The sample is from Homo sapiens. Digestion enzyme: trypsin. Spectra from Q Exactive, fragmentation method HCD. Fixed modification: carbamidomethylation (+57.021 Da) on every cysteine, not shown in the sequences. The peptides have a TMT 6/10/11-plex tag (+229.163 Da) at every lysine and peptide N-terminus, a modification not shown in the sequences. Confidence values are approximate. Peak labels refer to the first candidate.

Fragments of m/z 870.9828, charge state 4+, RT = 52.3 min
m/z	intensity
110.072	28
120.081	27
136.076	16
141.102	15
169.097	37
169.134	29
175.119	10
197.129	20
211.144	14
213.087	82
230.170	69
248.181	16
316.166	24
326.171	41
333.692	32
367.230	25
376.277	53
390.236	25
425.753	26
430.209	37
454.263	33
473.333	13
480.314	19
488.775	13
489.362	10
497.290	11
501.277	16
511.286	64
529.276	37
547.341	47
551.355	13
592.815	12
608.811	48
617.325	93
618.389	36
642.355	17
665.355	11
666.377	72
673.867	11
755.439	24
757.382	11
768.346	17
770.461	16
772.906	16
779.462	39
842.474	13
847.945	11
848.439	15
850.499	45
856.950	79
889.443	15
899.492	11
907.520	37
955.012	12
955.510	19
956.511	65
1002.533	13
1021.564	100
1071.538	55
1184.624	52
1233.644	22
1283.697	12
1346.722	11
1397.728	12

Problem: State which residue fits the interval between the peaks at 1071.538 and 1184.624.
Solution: That is a gap of 113.086, so it matches leucine or isoleucine (L/I) (residue mass 113.084).

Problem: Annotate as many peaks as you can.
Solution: 376.28 (y1) | 547.34 (y3) | 755.44 (y5) | 842.47 (y6) | 899.49 (y7) | 956.51 (y8) | 1071.54 (y9) | 1184.62 (y10) | 592.82 (y10^2) | 1283.70 (y11) | 642.36 (y11^2) | 1397.73 (y12) | 772.91 (y13^2) | 856.95 (y15^2) | 955.01 (y17^2) | 367.23 (b1) | 480.31 (b2) | 551.36 (b3) | 666.38 (b4) | 333.69 (b4^2) | 779.46 (b5) | 390.24 (b5^2) | 850.50 (b6) | 425.75 (b6^2) | 907.52 (b7) | 454.26 (b7^2) | 1021.56 (b8) | 511.29 (b8^2) | 1233.64 (b10) | 617.33 (b10^2) | 1346.72 (b11) | 673.87 (b11^2) | 847.95 (y15-H2O^2) | 848.44 (y15-NH3^2) | 608.81 (b10-NH3^2) | 665.36 (b11-NH3^2) | 141.10 (int PA-CO) | 169.10 (int PA) | 169.13 (int PV-CO) | 197.13 (int PV) | 211.14 (int LP) | 213.09 (int PD) | 316.17 (int PAF) | 326.17 (int PDL) | 430.21 (int PAFN) | 529.28 (int PAFNV) | 110.07 (imm(H)) | 120.08 (imm(F)) | 230.17 (tag ion) | 955.51 (y17^2 M+1)

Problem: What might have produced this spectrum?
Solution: HIADLAGNPDLILPVPAFNVIN(+0.98)GGSHAGNK (secure)

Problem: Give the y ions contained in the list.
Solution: y1, y3, y5, y6, y7, y8, y9, y10, y11, y12, y13, y15 and y17.